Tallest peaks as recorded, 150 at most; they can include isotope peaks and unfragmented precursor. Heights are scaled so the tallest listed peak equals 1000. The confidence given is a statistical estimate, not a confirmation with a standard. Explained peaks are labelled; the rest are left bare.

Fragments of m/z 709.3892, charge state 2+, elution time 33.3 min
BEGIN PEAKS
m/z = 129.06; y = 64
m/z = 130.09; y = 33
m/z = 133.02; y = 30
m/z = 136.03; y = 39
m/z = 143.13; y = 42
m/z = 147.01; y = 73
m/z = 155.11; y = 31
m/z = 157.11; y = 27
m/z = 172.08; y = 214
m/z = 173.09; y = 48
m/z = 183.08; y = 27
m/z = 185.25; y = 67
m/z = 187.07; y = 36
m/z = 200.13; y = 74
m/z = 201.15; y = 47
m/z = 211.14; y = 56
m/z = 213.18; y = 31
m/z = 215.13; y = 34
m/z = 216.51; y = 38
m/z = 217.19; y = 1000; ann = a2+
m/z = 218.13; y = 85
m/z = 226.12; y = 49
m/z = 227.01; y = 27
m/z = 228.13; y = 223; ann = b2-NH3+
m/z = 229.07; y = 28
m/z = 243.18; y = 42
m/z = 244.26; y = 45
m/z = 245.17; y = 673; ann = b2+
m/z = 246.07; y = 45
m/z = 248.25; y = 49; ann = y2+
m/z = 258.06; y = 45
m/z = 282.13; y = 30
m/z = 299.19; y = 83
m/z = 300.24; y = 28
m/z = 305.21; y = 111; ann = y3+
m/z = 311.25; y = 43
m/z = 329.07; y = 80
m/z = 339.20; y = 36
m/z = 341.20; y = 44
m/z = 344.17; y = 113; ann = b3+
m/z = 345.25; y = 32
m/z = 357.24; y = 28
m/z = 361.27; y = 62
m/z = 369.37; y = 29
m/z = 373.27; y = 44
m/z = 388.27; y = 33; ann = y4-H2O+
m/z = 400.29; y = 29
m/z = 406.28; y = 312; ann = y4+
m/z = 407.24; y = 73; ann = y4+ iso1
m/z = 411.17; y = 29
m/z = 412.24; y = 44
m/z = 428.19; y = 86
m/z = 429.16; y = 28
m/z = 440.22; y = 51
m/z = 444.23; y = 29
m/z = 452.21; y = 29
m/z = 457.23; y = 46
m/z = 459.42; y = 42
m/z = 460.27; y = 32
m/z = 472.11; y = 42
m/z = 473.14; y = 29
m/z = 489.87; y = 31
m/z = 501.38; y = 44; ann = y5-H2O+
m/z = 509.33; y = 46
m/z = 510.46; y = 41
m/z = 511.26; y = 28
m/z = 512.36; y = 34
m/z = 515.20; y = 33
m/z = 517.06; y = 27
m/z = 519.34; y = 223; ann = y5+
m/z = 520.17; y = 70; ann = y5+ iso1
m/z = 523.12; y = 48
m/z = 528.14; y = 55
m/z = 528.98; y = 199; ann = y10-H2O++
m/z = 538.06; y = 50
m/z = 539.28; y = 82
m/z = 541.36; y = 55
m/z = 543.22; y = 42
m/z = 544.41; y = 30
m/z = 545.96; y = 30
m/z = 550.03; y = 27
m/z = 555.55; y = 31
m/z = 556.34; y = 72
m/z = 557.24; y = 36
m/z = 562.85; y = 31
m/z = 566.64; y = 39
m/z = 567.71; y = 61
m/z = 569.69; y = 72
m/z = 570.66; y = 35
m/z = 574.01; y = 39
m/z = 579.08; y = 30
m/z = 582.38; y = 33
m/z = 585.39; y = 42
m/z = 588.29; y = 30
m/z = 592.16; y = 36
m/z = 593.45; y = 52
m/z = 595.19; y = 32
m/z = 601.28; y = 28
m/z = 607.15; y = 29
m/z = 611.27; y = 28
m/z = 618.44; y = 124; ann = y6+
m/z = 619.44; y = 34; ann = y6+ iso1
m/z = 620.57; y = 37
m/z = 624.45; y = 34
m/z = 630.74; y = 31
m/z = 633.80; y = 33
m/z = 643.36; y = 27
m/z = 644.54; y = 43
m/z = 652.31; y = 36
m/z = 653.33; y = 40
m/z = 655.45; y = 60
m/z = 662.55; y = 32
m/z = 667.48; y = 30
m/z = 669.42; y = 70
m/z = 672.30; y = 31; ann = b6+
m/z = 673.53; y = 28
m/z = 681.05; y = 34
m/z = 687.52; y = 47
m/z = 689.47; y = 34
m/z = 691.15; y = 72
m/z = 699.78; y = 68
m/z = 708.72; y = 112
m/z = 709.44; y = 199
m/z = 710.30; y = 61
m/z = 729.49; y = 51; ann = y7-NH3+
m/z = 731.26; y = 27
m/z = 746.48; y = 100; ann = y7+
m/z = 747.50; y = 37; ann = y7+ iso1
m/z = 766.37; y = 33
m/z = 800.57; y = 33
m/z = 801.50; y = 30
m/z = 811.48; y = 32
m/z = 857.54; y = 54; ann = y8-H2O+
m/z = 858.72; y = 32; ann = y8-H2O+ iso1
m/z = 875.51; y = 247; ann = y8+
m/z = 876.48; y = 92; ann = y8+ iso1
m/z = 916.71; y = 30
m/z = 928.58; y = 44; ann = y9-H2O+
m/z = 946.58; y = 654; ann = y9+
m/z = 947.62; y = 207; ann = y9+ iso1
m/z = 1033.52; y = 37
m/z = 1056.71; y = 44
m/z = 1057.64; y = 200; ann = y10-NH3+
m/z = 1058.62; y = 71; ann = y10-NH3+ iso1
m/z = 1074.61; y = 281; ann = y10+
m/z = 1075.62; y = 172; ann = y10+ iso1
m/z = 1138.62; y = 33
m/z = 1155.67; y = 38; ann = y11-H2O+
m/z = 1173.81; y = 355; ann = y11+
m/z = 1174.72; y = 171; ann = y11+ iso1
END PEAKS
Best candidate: MIVQAEQVITGTK
Estimated confidence: 99%
Other possibilities: n/a
Modified residues: none
Error: -0.6 ppm
Intensity explained: 54%
Bond coverage: 10 of 12
Source protein: Uncharacterized protein (Ccel_2531, B8I694)
Residues: 41-53
Organism: Ruminiclostridium cellulolyticum

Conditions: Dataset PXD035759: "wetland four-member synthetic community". Sample details: organism: Ruminiclostridium cellulolyticum + Desulfovibrio vulgaris + Methanospirillum hungatei + Methanosaeta concilii; strain: H10 + Hildenborough + JF-1 + GP6; material: cells (quad-culture cell pellet); medium: modified VM medium with 10 g/L cellulose. Digested with trypsin. Fragmentation was carried out by HCD, with LTQ Orbitrap Elite as the instrument. Expect fragment mass errors of up to 0.5 m/z.